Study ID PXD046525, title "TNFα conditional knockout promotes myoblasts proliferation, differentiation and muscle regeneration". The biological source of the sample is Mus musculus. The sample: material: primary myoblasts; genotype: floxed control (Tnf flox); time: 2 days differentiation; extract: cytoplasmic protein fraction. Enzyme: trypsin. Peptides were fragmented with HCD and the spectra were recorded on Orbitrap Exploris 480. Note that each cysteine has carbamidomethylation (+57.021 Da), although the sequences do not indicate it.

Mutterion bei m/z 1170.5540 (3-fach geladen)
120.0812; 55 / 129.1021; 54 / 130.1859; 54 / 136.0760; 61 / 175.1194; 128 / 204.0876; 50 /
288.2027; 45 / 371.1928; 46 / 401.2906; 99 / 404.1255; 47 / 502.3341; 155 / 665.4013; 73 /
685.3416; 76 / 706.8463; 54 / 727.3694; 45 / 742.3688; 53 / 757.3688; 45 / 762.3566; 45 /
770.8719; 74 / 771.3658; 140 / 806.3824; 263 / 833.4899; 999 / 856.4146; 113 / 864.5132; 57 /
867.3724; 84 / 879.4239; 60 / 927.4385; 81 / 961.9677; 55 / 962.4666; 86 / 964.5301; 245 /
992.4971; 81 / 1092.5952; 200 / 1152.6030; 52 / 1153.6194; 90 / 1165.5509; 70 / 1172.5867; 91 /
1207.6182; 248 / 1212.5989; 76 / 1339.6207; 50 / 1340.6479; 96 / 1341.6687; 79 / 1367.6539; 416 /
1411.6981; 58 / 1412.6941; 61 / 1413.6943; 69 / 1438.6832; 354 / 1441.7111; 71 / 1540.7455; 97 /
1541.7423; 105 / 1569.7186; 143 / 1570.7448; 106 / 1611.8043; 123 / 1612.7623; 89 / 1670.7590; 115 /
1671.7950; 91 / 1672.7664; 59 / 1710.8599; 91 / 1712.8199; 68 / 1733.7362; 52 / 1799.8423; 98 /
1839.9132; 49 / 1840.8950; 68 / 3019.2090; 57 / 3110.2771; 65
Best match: GWQELAGHLGYQAEAVETMACDQMPAYTLLR [99%]
Monoisotopic mass: 3508.6214 Da; Explained intensity: 67%; Bond coverage: 22 of 30; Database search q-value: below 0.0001; Organism: Mus musculus; Order taken from the database: G1-A6, G7-H8, G10-Y11, P25-A26
Fragment assignments: 136.0760 -> imm(Y) | 175.1194 -> y1 | 288.2027 -> y2 | 371.1928 -> int QEL | 401.2906 -> y3 | 404.1255 -> int CDQ | 502.3341 -> y4 | 665.4013 -> y5 | 685.3416 -> b6 | 762.3566 -> b14-NH3 2+ | 770.8719 -> b14 2+ | 806.3824 -> b15 2+ | 833.4899 -> y7 | 879.4239 -> b8 | 961.9677 -> b18-H2O 2+ | 962.4666 -> b18-H2O 2+ M+1 | 964.5301 -> y8 | 992.4971 -> b9 | 1092.5952 -> y9 | 1207.6182 -> y10 | 1212.5989 -> b11 | 1340.6479 -> b12 | 1367.6539 -> y11 | 1411.6981 -> b13 | 1412.6941 -> b13 M+1 | 1413.6943 -> b13 M+2 | 1438.6832 -> y12 | 1540.7455 -> b14 | 1541.7423 -> b14 M+1 | 1569.7186 -> y13 | 1670.7590 -> y14 | 1799.8423 -> y15